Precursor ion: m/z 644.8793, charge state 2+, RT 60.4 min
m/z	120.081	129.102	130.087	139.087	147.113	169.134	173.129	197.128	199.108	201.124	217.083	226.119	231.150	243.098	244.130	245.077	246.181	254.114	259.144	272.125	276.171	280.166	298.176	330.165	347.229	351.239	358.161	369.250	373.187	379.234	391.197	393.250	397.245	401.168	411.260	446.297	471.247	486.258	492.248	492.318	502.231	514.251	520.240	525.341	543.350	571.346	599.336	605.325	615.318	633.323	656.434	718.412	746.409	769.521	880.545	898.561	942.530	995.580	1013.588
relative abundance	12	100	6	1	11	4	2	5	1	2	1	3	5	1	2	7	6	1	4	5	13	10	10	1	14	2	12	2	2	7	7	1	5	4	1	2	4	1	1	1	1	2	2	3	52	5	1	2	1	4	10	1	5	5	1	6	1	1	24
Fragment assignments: no ion series assigned
Peptide call: none found
Neutral mass: 1287.744 Da

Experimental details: The sample: organism: Clostridium kluyveri-dominated enrichment culture; material: cell pellet; medium: mineral medium. Proteolysis: trypsin. Instrument used: Q Exactive. Fragmentation used: HCD.